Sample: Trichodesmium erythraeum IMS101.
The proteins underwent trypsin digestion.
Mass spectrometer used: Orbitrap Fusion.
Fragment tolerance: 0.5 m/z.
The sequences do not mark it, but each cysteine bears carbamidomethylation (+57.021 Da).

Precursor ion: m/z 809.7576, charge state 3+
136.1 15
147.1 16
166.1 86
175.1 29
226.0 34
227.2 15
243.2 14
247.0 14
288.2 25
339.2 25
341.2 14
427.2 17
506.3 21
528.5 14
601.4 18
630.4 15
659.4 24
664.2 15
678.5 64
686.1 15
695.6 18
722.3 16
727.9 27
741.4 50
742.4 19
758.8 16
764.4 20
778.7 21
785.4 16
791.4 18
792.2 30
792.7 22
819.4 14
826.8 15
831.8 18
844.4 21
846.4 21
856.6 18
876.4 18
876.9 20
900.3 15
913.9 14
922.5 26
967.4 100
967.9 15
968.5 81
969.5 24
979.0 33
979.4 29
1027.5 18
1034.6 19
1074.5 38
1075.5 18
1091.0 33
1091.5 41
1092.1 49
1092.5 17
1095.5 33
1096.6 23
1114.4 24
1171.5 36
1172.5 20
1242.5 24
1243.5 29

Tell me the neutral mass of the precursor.
Result 2426.251 Da; calc: (m/z − 1.00728) × 3.

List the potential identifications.
1) VM(+15.99)PQLGVDESLFKPEPQVELR, 99%

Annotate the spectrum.
y(1) (175.1); b(2) (247.0); y(2) (288.2); y(11)^2+ (678.5); y(18)^3+ (695.6); y(19)^3+ (727.9); y(6) or b(7) (741.4); y(14)^2+ or b(15)^2+ (844.4); b(8) (856.6); y(16)^2+ (922.5); y(8) (967.4); y(17)^2+ (979.0); y(19)^2+ (1091.5); y(9) (1095.5); y(9) iso1 (1096.6); y(10) (1242.5)

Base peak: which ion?
The peak at m/z 967.4 is y(8): the last 8 residues (PEPQVELR), charge 1+.

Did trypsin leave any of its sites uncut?
Missed sites: 0.